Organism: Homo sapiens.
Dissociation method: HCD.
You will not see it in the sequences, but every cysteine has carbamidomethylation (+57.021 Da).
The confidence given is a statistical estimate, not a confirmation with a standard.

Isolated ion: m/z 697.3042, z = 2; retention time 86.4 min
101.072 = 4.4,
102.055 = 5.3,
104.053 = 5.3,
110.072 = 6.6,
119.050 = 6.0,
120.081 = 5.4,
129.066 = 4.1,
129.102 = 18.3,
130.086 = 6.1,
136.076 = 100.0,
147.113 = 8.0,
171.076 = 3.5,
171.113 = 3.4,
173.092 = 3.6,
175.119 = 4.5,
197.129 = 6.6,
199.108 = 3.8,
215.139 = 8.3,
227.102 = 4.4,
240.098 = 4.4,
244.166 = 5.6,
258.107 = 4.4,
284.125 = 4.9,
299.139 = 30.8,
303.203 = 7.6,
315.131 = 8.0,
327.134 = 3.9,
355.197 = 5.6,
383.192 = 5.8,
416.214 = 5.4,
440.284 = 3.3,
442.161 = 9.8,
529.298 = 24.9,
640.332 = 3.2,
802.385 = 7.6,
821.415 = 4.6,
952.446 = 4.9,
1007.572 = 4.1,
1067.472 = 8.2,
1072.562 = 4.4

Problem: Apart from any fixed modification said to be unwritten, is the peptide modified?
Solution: Negative.

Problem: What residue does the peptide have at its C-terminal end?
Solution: Lysine, symbol K.

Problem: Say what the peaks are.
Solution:
* 147.113 = y1 +K
* 303.203 = y3 +GV
* 529.298 = y5 +PE
* 952.446 = y8 +MYE
* 1067.472 = y9 +D
* 327.134 = b2 +YY
* 442.161 = b3 +D
* 129.102 = y1-H2O
* 130.086 = y1-NH3
* 640.332 = y6-H2O
* 299.139 = a2
* 199.108 = internal-EP-CO
* 227.102 = internal-EP
* 284.125 = internal-PEG
* 383.192 = internal-PEGV
* 102.055 = imm(E)
* 104.053 = imm(M)
* 136.076 = imm(Y)

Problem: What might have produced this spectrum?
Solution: YYDMYEPEGVK 99%

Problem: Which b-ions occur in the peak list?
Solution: b2 and b3.